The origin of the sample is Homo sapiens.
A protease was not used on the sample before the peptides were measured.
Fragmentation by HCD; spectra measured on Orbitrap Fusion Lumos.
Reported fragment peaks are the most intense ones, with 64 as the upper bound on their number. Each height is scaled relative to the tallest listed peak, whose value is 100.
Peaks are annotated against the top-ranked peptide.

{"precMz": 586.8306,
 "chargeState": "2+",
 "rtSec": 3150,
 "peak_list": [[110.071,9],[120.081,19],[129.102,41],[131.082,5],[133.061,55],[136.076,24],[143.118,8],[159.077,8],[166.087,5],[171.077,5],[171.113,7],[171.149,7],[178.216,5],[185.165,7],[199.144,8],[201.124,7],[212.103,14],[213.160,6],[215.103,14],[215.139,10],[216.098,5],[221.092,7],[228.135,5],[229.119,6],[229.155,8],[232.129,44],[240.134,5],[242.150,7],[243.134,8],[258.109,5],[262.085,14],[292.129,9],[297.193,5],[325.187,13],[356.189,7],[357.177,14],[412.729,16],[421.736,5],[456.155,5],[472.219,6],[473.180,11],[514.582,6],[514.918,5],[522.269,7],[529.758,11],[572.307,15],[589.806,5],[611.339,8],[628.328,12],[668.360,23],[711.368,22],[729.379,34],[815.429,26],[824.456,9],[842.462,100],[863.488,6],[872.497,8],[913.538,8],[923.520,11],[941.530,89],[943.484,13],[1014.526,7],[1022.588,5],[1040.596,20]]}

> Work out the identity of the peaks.
133.061 → y1
232.129 → y2
628.328 → b6
729.379 → b7
842.462 → b8
421.736 → b8 2+
941.530 → b9
1040.596 → b10
215.103 → y2-NH3
240.134 → b2-H2O
711.368 → b7-H2O
356.189 → b7-H2O 2+
824.456 → b8-H2O
412.729 → b8-H2O 2+
923.520 → b9-H2O
1022.588 → b10-H2O
913.538 → a9
171.149 → int VV-CO
185.165 → int IV-CO
199.144 → int VV
201.124 → int VT
213.160 → int IV
215.139 → int TI
229.119 → int EV

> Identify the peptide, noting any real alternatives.
1. KEVGDVTIVVN, very high, 99%

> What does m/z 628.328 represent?
You are looking at b6 at m/z 628.328, which corresponds to the first 6 residues (KEVGDV), charge 1+.

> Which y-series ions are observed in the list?
y1 and y2.